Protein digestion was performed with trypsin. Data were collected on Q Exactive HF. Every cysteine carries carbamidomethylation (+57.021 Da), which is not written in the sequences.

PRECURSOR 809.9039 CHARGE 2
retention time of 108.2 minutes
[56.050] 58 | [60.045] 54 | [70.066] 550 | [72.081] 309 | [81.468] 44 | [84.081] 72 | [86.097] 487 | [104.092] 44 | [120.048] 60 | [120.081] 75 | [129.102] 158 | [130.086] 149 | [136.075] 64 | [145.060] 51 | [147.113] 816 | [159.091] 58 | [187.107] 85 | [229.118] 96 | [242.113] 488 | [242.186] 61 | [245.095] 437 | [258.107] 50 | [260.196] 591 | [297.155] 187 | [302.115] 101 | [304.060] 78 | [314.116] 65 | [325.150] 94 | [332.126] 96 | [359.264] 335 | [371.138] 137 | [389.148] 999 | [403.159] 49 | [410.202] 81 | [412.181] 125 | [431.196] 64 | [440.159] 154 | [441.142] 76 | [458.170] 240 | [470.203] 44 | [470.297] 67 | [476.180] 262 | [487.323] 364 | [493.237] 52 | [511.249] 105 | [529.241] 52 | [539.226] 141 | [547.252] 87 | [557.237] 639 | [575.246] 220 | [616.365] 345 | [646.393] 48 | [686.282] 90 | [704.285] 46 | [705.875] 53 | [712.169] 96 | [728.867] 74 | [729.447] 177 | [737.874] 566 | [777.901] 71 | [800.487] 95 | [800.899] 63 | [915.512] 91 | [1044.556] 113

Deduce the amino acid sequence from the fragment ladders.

The precursor at m/z 809.9039, charge 2+, has a neutral mass of 1617.793 Da.

y series, read from the C-terminus, starting from water plus a proton (19.018):
y1 147.113: +128.095 = K
y2 260.196: +113.083 = L/I
y3 359.264: +99.068 = V
y4 487.323: +128.059 = Q
y5 616.365: +129.042 = E
y6 729.447: +113.082 = L/I
y7 800.487: +71.040 = A
y8 915.512: +115.025 = D
y9 1044.556: +129.044 = E
Difference between MH+ and the last y ion: 574.24 = a gap that this step does not resolve

With a proton (1.007) as the starting point, the b ladder from the N-terminus reads:
b2 145.060: +144.053 = possibly G + S
b3 242.113: +97.053 = P
b4 389.148: +147.035 = M(+15.99)
b5 476.180: +87.032 = S
b6 575.246: +99.066 = V
b7 704.285: +129.039 = E

Reading, N- to C-terminus: [144.053 Da]PM(ox)SVEDALEQVLK (unresolved stretches are given as masses). L stands for leucine or isoleucine, which have the same mass.

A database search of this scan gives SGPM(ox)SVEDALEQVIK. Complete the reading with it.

144.053: SG, 144.053 by calculation
The whole peptide comes to 1617.792 Da, against 1617.793 measured.

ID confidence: firm
Fragment assignments: 147.113 y1, 260.196 y2, 359.264 y3, 487.323 y4, 616.365 y5, 729.447 y6, 800.487 y7, 915.512 y8, 1044.556 y9, 737.874 y13^2+, 145.060 b2, 242.113 b3, 389.148 b4, 476.180 b5, 575.246 b6, 704.285 b7, 129.102 y1-18, 130.086 y1-17, 242.186 y2-18, 470.297 y4-17, 705.875 y13-64^2+, 728.867 y13-18^2+, 325.150 b4-64, 371.138 b4-18, 412.181 b5-64, 458.170 b5-18, 511.249 b6-64, 557.237 b6-18, 686.282 b7-18, 60.045 a1, 547.252 a6, 777.901 p-64^2+, 800.899 p-18^2+, 187.107 int. SV, 229.118 int. VE, 245.095 int. PM(ox), 258.107 int. EQ, 302.115 int. GPM(ox), 314.116 int. PM(ox)S-18, 332.126 int. PM(ox)S, 431.196 int. PM(ox)SV, 70.066 P immonium, 72.081 V immonium, 84.081 K-17 immonium, 86.097 L/I immonium